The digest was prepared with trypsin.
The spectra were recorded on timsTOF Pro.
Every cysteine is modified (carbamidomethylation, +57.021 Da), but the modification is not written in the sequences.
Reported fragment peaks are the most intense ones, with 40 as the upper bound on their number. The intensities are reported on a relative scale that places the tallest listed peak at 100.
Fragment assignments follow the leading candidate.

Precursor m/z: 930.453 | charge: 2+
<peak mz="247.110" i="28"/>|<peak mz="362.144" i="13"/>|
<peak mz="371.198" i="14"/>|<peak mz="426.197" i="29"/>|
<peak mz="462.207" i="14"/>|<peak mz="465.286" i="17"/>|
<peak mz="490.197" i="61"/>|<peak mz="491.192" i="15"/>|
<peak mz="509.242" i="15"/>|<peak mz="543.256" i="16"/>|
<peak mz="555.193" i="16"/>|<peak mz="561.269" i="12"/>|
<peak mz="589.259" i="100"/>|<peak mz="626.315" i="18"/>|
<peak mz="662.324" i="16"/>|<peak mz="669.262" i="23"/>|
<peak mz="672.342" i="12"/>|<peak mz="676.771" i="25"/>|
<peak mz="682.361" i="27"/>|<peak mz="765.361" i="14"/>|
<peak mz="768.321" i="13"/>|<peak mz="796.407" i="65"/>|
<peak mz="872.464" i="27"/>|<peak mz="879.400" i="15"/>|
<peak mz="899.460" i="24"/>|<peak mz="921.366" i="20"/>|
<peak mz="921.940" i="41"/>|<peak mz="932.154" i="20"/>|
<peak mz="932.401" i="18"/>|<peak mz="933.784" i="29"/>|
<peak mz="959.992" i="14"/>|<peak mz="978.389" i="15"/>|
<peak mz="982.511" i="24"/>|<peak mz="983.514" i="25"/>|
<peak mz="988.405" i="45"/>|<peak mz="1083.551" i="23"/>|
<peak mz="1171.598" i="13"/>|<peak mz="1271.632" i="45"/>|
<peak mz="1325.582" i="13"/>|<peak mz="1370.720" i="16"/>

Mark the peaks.
b2 247.110 | b3 362.144 | b4-CH4SO 426.197 | b4 490.197 | a5 561.269 | b5 589.259 | b6-CH4SO 626.315 | y5 682.361 | y6 796.407 | p-NH3^2+ 921.940 | y8 982.511 | y8 13C 983.514 | y9 1083.551 | y11 1271.632 | b12 1325.582 | y12 1370.720

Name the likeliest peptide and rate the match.
M[Oxidation]VDQVTSTSVNFNVFR (near certain)

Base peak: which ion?
You are looking at b5 at m/z 589.259, which corresponds to the first 5 residues (MVDQV), charge 1+.